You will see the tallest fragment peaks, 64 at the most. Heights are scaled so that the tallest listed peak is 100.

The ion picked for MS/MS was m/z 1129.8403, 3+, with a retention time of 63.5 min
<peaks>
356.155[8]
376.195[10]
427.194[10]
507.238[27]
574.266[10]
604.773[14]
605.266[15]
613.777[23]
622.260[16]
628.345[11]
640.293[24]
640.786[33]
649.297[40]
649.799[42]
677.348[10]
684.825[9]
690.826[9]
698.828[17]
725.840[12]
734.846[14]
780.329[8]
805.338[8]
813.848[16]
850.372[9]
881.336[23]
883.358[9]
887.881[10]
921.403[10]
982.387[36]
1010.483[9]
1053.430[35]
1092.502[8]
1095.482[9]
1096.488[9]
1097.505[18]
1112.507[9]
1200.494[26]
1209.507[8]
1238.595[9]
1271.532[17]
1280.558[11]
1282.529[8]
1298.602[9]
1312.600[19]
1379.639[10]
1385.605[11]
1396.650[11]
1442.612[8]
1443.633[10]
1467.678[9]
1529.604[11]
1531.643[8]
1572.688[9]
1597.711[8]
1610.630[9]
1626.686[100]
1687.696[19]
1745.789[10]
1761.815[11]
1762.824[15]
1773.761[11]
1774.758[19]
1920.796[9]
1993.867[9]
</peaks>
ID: QTFPGHESDINAVAFFPSGNAFATGSDDATC(cam)R
Match confidence: 99%
Modified residues: carbamidomethylation on C31
Molecular formula: C146H211N41O51S
Theoretical neutral mass: 3386.4898 Da
Intensity explained: 73%
Backbone bonds with an ion: 16 of 31
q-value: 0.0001
Neutral mass: 3386.499 Da
Order taken from the database: Q1-I10, G19-N20, G25-D27, A29-R32
Marked peaks: int(PSGN) (356.155), int(PSGNA) (427.194), y4+ (507.238), int(PSGNAF) (574.266), b11-H2O++ (604.773), b11-NH3++ (605.266), b11++ (613.777), y5+ (622.260), b12-H2O++ (640.293), b12-NH3++ (640.786), b12++ (649.297), b12++ isotope (649.799), b13++ (698.828), b14-NH3++ (725.840), b7-NH3+ (780.329), y16-NH3++ (805.338), y16++ (813.848), y8+ (881.336), y9+ (982.387), y10+ (1053.430), b10-NH3+ (1095.482), b10-NH3+ isotope (1096.488), b10+ (1112.507), y11+ (1200.494), b11-NH3+ (1209.507), y12+ (1271.532), b12-NH3+ (1280.558), b13-NH3+ (1379.639), b13+ (1396.650), y14+ (1442.612), b14+ (1467.678), y15+ (1529.604), b15-NH3+ (1597.711), y16+ (1626.686), b16+ (1761.815), b16+ isotope (1762.824), y17+ (1773.761), y17+ isotope (1774.758), y18+ (1920.796)

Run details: The runs appear to be proteomic (1 µg total) injections of what may be sand samples, possibly extracted with acetic acid. They fall into two groups (e1 and e2) with three runs each. The protein sample was treated with trypsin for digestion. The technique used to fragment the peptides was HCD.